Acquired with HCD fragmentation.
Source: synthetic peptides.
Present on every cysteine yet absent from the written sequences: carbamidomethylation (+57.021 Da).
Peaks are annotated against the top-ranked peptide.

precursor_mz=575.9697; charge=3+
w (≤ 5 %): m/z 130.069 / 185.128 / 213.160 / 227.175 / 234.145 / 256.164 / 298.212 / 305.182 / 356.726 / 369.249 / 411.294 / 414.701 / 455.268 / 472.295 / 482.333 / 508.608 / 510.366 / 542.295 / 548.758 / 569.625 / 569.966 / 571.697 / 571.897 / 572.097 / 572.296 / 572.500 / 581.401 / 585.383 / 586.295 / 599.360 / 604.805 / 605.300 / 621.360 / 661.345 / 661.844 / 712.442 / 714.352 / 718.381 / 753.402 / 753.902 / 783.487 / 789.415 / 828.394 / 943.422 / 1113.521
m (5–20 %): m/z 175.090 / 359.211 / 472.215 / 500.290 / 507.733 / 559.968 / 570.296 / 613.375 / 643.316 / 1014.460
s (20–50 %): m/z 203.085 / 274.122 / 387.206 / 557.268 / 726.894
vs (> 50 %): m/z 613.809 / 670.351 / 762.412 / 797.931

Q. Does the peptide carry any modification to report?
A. None to report.

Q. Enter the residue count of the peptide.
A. 18 residues.

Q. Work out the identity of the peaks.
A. y2 +SK at 234.145 | y3 +A at 305.182 | y6 +GSH at 586.295 | y7 +G at 643.316 | y8 +A at 714.352 | y9 +N at 828.394 | y9(2+) at 414.701 | y10 +D at 943.422 | y10(2+) at 472.215 | y11 +A at 1014.460 | y11(2+) at 507.733 | y12 +V at 1113.521 | y12(2+) at 557.268 | y13(2+) +L at 613.809 | y14(2+) +I at 670.351 | y15(2+) +L at 726.894 | y16(2+) +A at 762.412 | y16(3+) at 508.608 | y17(2+) +A at 797.931 | b2 +MA at 203.085 | b3 +A at 274.122 | b4 +L at 387.206 | b5 +I at 500.290 | b6 +L at 613.375 | b7 +V at 712.442 | b8 +A at 783.487 | y12-NH3(2+) at 548.758 | y13-H2O(2+) at 604.805 | y13-NH3(2+) at 605.300 | y14-H2O(2+) at 661.345 | y14-NH3(2+) at 661.844 | y15-NH3(2+) at 718.381 | y16-H2O(2+) at 753.402 | y16-NH3(2+) at 753.902 | y17-NH3(2+) at 789.415 | a2 at 175.090 | a4 at 359.211 | a5 at 472.295 | a6 at 585.383 | precursor-H2O(3+) at 569.966 | precursor-NH3(3+) at 570.296 | int(AL) at 185.128 | int(LV) at 213.160 | int(LI) at 227.175 | int(AAL) at 256.164 | int(ALI) at 298.212 | int(AALI) at 369.249 | int(ALIL) at 411.294

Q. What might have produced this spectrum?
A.
1. MAALILVADNAGGSHASK (very strong)